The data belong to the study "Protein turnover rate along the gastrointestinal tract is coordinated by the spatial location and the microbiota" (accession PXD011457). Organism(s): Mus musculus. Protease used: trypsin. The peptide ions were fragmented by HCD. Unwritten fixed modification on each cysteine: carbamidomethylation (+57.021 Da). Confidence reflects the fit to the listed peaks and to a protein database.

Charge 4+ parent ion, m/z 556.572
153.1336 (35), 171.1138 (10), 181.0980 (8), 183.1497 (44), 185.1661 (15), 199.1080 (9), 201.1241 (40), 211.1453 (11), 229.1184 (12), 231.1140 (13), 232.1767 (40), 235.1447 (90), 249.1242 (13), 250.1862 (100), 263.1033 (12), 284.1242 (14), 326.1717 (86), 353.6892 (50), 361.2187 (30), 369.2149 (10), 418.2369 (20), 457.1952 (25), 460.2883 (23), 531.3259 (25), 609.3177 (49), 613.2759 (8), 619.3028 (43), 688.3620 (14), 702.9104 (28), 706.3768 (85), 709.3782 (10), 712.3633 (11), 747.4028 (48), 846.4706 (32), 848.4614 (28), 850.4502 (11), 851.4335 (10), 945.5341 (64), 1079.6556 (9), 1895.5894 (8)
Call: K[Label:13C(6)]PADITDVVK[Label:13C(6)]PIDLPTEEPK[Label:13C(6)]
Match confidence: 0.99
Other possibilities: -
Explained intensity: 76%; Precursor neutral mass: 2222.259 Da
Fragment ions:
- y1+, 153.1336
- internal PT-CO, 171.1138
- internal PT-H2O, 181.0980
- internal PI-CO, 183.1497
- internal PT, 199.1080
- internal DI-CO, 201.1241
- internal PI, 211.1453
- internal DI, 229.1184
- b2+, 232.1767
- y2+, 250.1862
- internal PAD, 284.1242
- internal PID, 326.1717
- y6++, 353.6892
- y3-H2O+, 361.2187
- b4+, 418.2369
- internal PTEE, 457.1952
- internal K[Label:13C(6)]PID, 460.2883
- b5+, 531.3259
- y5+, 609.3177
- y6-H2O+, 688.3620
- b13++, 702.9104
- y6+, 706.3768
- b7+, 747.4028
- b8+, 846.4706
- b9+, 945.5341
- b10+, 1079.6556